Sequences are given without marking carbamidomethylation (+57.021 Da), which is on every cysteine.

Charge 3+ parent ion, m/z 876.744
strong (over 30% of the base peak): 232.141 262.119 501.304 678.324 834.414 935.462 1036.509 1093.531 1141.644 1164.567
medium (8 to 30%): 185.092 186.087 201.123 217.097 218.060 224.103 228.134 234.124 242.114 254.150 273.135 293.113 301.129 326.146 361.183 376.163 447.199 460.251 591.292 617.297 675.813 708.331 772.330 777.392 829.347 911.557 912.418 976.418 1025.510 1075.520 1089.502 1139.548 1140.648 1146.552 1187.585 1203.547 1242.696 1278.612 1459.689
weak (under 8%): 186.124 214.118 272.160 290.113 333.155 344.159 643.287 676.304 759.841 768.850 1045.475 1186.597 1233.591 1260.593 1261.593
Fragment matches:
int(NA)	186.087
int(TV)	201.123
int(IN)	228.134
y2	232.141
int(NF-CO)	234.124
b3-H2O	242.114
int(NF)	262.119
int(FNA)	333.155
y3-NH3	344.159
y3	361.183
int(NFN)	376.163
int(NFNA)	447.199
y4	460.251
y5	591.292
b6	643.287
b12++	675.813
y6	678.324
b7-CH4SO	708.331
b14-NH3++	759.841
b7	772.330
y7	777.392
b8	829.347
y8	834.414
b9-CH4SO	912.418
y9	935.462
b9	976.418
b10-CH4SO	1025.510
y10	1036.509
y11-H2O	1075.520
b10	1089.502
y11	1093.531
b11-CH4SO	1139.548
y12-H2O	1146.552
y12	1164.567
b11	1203.547
y13-H2O	1260.593
y13-NH3	1261.593
y13	1278.612
Candidate sequences:
1. GTTVM(+15.99)HEGFINFNAGTTGVSMVEGR (99%)
Molecular formula: C111H174N32O38S2
Theoretical neutral mass: 2627.2108 Da
Share of listed intensity explained: 74%
Bond coverage: 18 of 24
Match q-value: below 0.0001
Protein: 2,3,4,5-tetrahydropyridine-2,6-dicarboxylate N-succinyltransferase (dapD, B6EGE4)
Protein's organism: Aliivibrio salmonicida
Precursor neutral mass: 2627.210 Da
Residues the ladder does not order: G1-H6, G24-R25

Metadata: The sample is from Aliivibrio salmonicida LFI1238. Experimental condition: strain: LFI1238; medium: minimal medium with 1% beta-chitin as sole carbon source; time: mid-exponential phase. Protease for the digest: trypsin. Acquired on Q Exactive with HCD.